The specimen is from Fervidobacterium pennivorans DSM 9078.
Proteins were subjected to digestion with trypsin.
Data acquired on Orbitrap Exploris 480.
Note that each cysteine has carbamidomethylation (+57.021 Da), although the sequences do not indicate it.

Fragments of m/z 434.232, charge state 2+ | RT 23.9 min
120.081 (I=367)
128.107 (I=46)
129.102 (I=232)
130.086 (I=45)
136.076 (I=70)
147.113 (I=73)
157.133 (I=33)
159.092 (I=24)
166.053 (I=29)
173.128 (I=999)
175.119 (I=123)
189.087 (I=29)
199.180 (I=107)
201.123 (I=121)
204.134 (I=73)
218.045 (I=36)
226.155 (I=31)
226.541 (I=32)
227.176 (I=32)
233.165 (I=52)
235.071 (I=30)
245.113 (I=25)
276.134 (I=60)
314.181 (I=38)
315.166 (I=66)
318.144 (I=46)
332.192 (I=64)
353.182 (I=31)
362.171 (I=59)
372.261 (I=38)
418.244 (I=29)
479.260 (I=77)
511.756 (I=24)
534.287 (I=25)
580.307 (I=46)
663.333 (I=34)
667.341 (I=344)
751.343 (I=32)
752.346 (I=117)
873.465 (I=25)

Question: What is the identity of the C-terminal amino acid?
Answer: Lysine, written K.

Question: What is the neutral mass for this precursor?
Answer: By the relation M = (m/z − 1.00728) × 2, M is 866.449 Da.

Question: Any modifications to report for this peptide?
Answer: No, none.

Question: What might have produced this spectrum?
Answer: SISTFQGK
Posterior probability: 99%

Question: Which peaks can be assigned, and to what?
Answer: 147.113: y1, 204.134: y2, 332.192: y3, 479.260: y4, 580.307: y5, 667.341: y6, 201.123: b2, 129.102: y1-H2O, 130.086: y1-NH3, 314.181: y3-H2O, 315.166: y3-NH3, 173.128: a2, 189.087: internal-ST, 276.134: internal-FQ, 120.081: immonium F

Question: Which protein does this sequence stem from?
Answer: LysM domain-containing protein (Ferpe_2043, H9UEZ7), residues 146 to 153.